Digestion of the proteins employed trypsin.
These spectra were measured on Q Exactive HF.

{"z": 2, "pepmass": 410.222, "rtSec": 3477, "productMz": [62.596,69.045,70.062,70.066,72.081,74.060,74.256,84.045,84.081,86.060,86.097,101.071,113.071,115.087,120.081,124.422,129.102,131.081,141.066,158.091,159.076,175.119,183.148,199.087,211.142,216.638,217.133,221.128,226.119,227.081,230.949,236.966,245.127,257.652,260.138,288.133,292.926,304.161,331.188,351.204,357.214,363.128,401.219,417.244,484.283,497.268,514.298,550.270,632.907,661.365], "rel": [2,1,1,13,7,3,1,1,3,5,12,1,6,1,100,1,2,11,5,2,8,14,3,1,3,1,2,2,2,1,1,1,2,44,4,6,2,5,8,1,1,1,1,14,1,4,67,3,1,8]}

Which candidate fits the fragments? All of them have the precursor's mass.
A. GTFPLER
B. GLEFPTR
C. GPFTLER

GTFPLER, candidate A.

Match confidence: 99%
Fragment ions: y1 = 175.119, y2 = 304.161, y3 = 417.244, y4 = 514.298, y4^2 = 257.652, y5 = 661.365, y5^2 = 331.188, b2 = 159.076, y1-NH3 = 158.091, y4-NH3 = 497.268, b2-H2O = 141.066, b3-H2O = 288.133, a2 = 131.081, precursor-H2O^2 = 401.219, internal PL-CO = 183.148, internal PL = 211.142, internal FP-CO = 217.133, internal FP = 245.127, imm P = 70.066, imm T = 74.060, imm E-H2O = 84.045, imm L/I = 86.097, imm F = 120.081